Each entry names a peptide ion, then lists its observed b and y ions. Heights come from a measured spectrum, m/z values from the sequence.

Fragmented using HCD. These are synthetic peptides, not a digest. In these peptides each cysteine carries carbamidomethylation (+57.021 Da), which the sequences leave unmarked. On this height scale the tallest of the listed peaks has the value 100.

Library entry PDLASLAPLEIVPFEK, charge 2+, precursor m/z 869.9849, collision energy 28
x = 147.113 intensity = 2 annotation = y(1)
x = 213.087 intensity = 22 annotation = b(2)
x = 276.155 intensity = 2 annotation = y(2)
x = 326.171 intensity = 37 annotation = b(3)
x = 397.208 intensity = 35 annotation = b(4)
x = 423.224 intensity = 2 annotation = y(3)
x = 484.240 intensity = 18 annotation = b(5)
x = 520.277 intensity = 75 annotation = y(4)
x = 536.308 intensity = 2 annotation = y(9)(2+)
x = 571.826 intensity = 1 annotation = y(10)(2+)
x = 597.324 intensity = 18 annotation = b(6)
x = 619.345 intensity = 9 annotation = y(5)
x = 668.361 intensity = 37 annotation = b(7)
x = 732.429 intensity = 4 annotation = y(6)
x = 765.414 intensity = 1 annotation = b(8)
x = 861.472 intensity = 9 annotation = y(7)
x = 878.498 intensity = 1 annotation = b(9)
x = 974.556 intensity = 2 annotation = y(8)
x = 1007.541 intensity = 3 annotation = b(10)
x = 1071.609 intensity = 100 annotation = y(9)
x = 1120.625 intensity = 5 annotation = b(11)
x = 1142.646 intensity = 50 annotation = y(10)
x = 1219.693 intensity = 9 annotation = b(12)
x = 1255.730 intensity = 14 annotation = y(11)
x = 1342.762 intensity = 23 annotation = y(12)
x = 1413.799 intensity = 10 annotation = y(13)
x = 1526.883 intensity = 3 annotation = y(14)
x = 1592.857 intensity = 1 annotation = b(15)

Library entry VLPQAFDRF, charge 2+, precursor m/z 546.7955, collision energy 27
x = 166.086 intensity = 3 annotation = y(1)
x = 213.160 intensity = 6 annotation = b(2)
x = 292.645 intensity = 1 annotation = y(4)(2+)
x = 322.187 intensity = 2 annotation = y(2)
x = 392.193 intensity = 1 annotation = y(6)(2+)
x = 437.214 intensity = 1 annotation = y(3)
x = 438.271 intensity = 1 annotation = b(4)
x = 440.719 intensity = 100 annotation = y(7)(2+)
x = 497.261 intensity = 3 annotation = y(8)(2+)
x = 509.308 intensity = 1 annotation = b(5)
x = 584.283 intensity = 3 annotation = y(4)
x = 655.320 intensity = 14 annotation = y(5)
x = 783.378 intensity = 6 annotation = y(6)
x = 880.431 intensity = 28 annotation = y(7)
x = 993.515 intensity = 1 annotation = y(8)

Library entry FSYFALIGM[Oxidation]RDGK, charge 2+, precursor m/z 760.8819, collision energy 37
x = 147.113 intensity = 22 annotation = y(1)
x = 204.134 intensity = 23 annotation = y(2)
x = 235.108 intensity = 57 annotation = b(2)
x = 319.161 intensity = 10 annotation = y(3)
x = 396.705 intensity = 5 annotation = y(7)(2+)
x = 398.171 intensity = 74 annotation = b(3)
x = 475.262 intensity = 19 annotation = y(4)
x = 488.766 intensity = 6 annotation = y(9)(2+)
x = 545.239 intensity = 9 annotation = b(4)
x = 562.300 intensity = 11 annotation = y(10)(2+)
x = 622.298 intensity = 12 annotation = y(5)
x = 679.319 intensity = 100 annotation = y(6)
x = 792.403 intensity = 79 annotation = y(7)
x = 905.487 intensity = 58 annotation = y(8)
x = 976.524 intensity = 59 annotation = y(9)
x = 1123.593 intensity = 30 annotation = y(10)
x = 1374.651 intensity = 5 annotation = b(12)

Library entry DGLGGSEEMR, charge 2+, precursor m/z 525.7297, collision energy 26
x = 173.056 intensity = 4 annotation = b(2)
x = 175.119 intensity = 1 annotation = y(1)
x = 286.140 intensity = 12 annotation = b(3)
x = 306.159 intensity = 4 annotation = y(2)
x = 343.161 intensity = 4 annotation = b(4)
x = 383.163 intensity = 1 annotation = y(7)(2+)
x = 400.183 intensity = 2 annotation = b(5)
x = 435.202 intensity = 3 annotation = y(3)
x = 439.705 intensity = 8 annotation = y(8)(2+)
x = 487.215 intensity = 1 annotation = b(6)
x = 564.245 intensity = 5 annotation = y(4)
x = 651.277 intensity = 8 annotation = y(5)
x = 708.298 intensity = 23 annotation = y(6)
x = 765.320 intensity = 100 annotation = y(7)
x = 878.404 intensity = 2 annotation = y(8)

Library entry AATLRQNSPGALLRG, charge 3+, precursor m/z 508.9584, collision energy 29
x = 143.081 intensity = 16 annotation = b(2)
x = 232.140 intensity = 2 annotation = y(2)
x = 244.129 intensity = 10 annotation = b(3)
x = 342.214 intensity = 70 annotation = y(7)(2+)
x = 345.224 intensity = 8 annotation = y(3)
x = 378.212 intensity = 3 annotation = b(7)(2+)
x = 385.730 intensity = 4 annotation = y(8)(2+)
x = 421.728 intensity = 10 annotation = b(8)(2+)
x = 458.309 intensity = 13 annotation = y(4)
x = 470.254 intensity = 4 annotation = b(9)(2+)
x = 498.765 intensity = 1 annotation = b(10)(2+)
x = 513.314 intensity = 3 annotation = b(5)
x = 529.346 intensity = 12 annotation = y(5)
x = 584.831 intensity = 11 annotation = y(11)(2+)
x = 586.367 intensity = 44 annotation = y(6)
x = 641.373 intensity = 24 annotation = b(6)
x = 683.420 intensity = 100 annotation = y(7)
x = 691.897 intensity = 73 annotation = y(13)(2+)
x = 727.415 intensity = 12 annotation = y(14)(2+)
x = 755.416 intensity = 10 annotation = b(7)
x = 770.452 intensity = 5 annotation = y(8)
x = 842.448 intensity = 25 annotation = b(8)
x = 884.495 intensity = 1 annotation = y(9)
x = 996.522 intensity = 1 annotation = b(10)

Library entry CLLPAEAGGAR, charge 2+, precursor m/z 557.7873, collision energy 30
x = 175.119 intensity = 5 annotation = y(1)
x = 274.122 intensity = 45 annotation = b(2)
x = 360.199 intensity = 8 annotation = y(4)
x = 364.688 intensity = 15 annotation = y(8)(2+)
x = 387.206 intensity = 21 annotation = b(3)
x = 421.230 intensity = 5 annotation = y(9)(2+)
x = 431.236 intensity = 5 annotation = y(5)
x = 560.279 intensity = 4 annotation = y(6)
x = 631.316 intensity = 6 annotation = y(7)
x = 728.369 intensity = 100 annotation = y(8)
x = 841.453 intensity = 24 annotation = y(9)

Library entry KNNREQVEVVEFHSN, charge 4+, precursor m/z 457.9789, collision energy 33
x = 133.061 intensity = 15 annotation = y(1)
x = 220.093 intensity = 3 annotation = y(2)
x = 243.145 intensity = 2 annotation = b(2)
x = 321.670 intensity = 2 annotation = b(5)(2+)
x = 333.505 intensity = 1 annotation = b(8)(3+)
x = 357.152 intensity = 23 annotation = y(3)
x = 366.669 intensity = 3 annotation = y(6)(2+)
x = 385.699 intensity = 22 annotation = b(6)(2+)
x = 435.233 intensity = 41 annotation = b(7)(2+)
x = 499.754 intensity = 100 annotation = b(8)(2+)
x = 504.220 intensity = 16 annotation = y(4)
x = 549.289 intensity = 44 annotation = b(9)(2+)
x = 594.288 intensity = 2 annotation = y(10)(2+)
x = 598.823 intensity = 3 annotation = b(10)(2+)
x = 633.263 intensity = 26 annotation = y(5)
x = 732.331 intensity = 6 annotation = y(6)
x = 770.390 intensity = 4 annotation = b(6)
x = 831.400 intensity = 1 annotation = y(7)
x = 869.459 intensity = 3 annotation = b(7)
x = 998.501 intensity = 7 annotation = b(8)
x = 1097.570 intensity = 1 annotation = b(9)

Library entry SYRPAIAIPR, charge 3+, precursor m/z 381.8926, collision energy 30
x = 136.589 intensity = 2 annotation = y(2)(2+)
x = 175.119 intensity = 26 annotation = y(1)
x = 193.132 intensity = 1 annotation = y(3)(2+)
x = 204.106 intensity = 3 annotation = b(3)(2+)
x = 251.103 intensity = 2 annotation = b(2)
x = 252.632 intensity = 1 annotation = b(4)(2+)
x = 272.172 intensity = 82 annotation = y(2)
x = 285.192 intensity = 1 annotation = y(5)(2+)
x = 288.150 intensity = 4 annotation = b(5)(2+)
x = 344.692 intensity = 2 annotation = b(6)(2+)
x = 369.237 intensity = 1 annotation = y(7)(2+)
x = 380.211 intensity = 3 annotation = b(7)(2+)
x = 385.256 intensity = 25 annotation = y(3)
x = 407.204 intensity = 19 annotation = b(3)
x = 447.288 intensity = 20 annotation = y(8)(2+)
x = 456.293 intensity = 100 annotation = y(4)
x = 504.257 intensity = 2 annotation = b(4)
x = 528.819 intensity = 13 annotation = y(9)(2+)
x = 569.377 intensity = 8 annotation = y(5)
x = 575.294 intensity = 76 annotation = b(5)
x = 640.414 intensity = 2 annotation = y(6)
x = 688.378 intensity = 17 annotation = b(6)
x = 737.467 intensity = 3 annotation = y(7)
x = 759.415 intensity = 18 annotation = b(7)
x = 872.499 intensity = 1 annotation = b(8)

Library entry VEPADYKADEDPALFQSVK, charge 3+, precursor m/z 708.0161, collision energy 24
x = 147.113 intensity = 2 annotation = y(1)
x = 229.118 intensity = 33 annotation = b(2)
x = 333.213 intensity = 1 annotation = y(3)
x = 445.261 intensity = 18 annotation = y(8)(2+)
x = 461.272 intensity = 2 annotation = y(4)
x = 502.774 intensity = 1 annotation = y(9)(2+)
x = 567.295 intensity = 1 annotation = y(10)(2+)
x = 608.340 intensity = 9 annotation = y(5)
x = 721.424 intensity = 7 annotation = y(6)
x = 724.375 intensity = 1 annotation = y(13)(2+)
x = 792.461 intensity = 3 annotation = y(7)
x = 805.907 intensity = 5 annotation = y(14)(2+)
x = 863.420 intensity = 9 annotation = y(15)(2+)
x = 889.514 intensity = 17 annotation = y(8)
x = 898.939 intensity = 6 annotation = y(16)(2+)
x = 947.465 intensity = 100 annotation = y(17)(2+)
x = 1004.541 intensity = 3 annotation = y(9)
x = 1011.986 intensity = 1 annotation = y(18)(2+)
x = 1133.584 intensity = 2 annotation = y(10)
x = 1248.611 intensity = 1 annotation = y(11)
x = 1319.648 intensity = 3 annotation = y(12)

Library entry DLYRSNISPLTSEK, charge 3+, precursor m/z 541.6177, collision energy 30
x = 147.113 intensity = 19 annotation = y(1)
x = 229.118 intensity = 20 annotation = b(2)
x = 276.155 intensity = 2 annotation = y(2)
x = 337.690 intensity = 29 annotation = y(6)(2+)
x = 363.187 intensity = 7 annotation = y(3)
x = 375.182 intensity = 7 annotation = b(6)(2+)
x = 381.206 intensity = 10 annotation = y(7)(2+)
x = 431.725 intensity = 8 annotation = b(7)(2+)
x = 464.235 intensity = 16 annotation = y(4)
x = 475.241 intensity = 10 annotation = b(8)(2+)
x = 548.283 intensity = 2 annotation = b(4)
x = 577.319 intensity = 11 annotation = y(5)
x = 616.336 intensity = 5 annotation = y(11)(2+)
x = 635.315 intensity = 4 annotation = b(5)
x = 674.372 intensity = 100 annotation = y(6)
x = 697.867 intensity = 59 annotation = y(12)(2+)
x = 749.358 intensity = 56 annotation = b(6)
x = 754.409 intensity = 2 annotation = y(13)(2+)
x = 761.404 intensity = 31 annotation = y(7)
x = 862.442 intensity = 26 annotation = b(7)
x = 874.488 intensity = 2 annotation = y(8)
x = 949.474 intensity = 8 annotation = b(8)

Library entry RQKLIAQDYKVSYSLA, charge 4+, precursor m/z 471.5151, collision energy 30
x = 203.139 intensity = 80 annotation = y(2)
x = 263.677 intensity = 23 annotation = b(4)(2+)
x = 285.167 intensity = 17 annotation = b(2)
x = 320.219 intensity = 16 annotation = b(5)(2+)
x = 413.262 intensity = 35 annotation = b(3)
x = 419.767 intensity = 28 annotation = b(7)(2+)
x = 477.280 intensity = 99 annotation = b(8)(2+)
x = 477.609 intensity = 38 annotation = b(12)(3+)
x = 526.346 intensity = 38 annotation = b(4)
x = 531.963 intensity = 18 annotation = b(13)(3+)
x = 558.812 intensity = 100 annotation = b(9)(2+)
x = 560.974 intensity = 55 annotation = b(14)(3+)
x = 622.859 intensity = 99 annotation = b(10)(2+)
x = 639.430 intensity = 52 annotation = b(5)
x = 672.393 intensity = 87 annotation = b(11)(2+)
x = 715.909 intensity = 82 annotation = b(12)(2+)
x = 838.526 intensity = 26 annotation = b(7)
x = 840.957 intensity = 45 annotation = b(14)(2+)
x = 953.553 intensity = 43 annotation = b(8)
x = 1116.616 intensity = 22 annotation = b(9)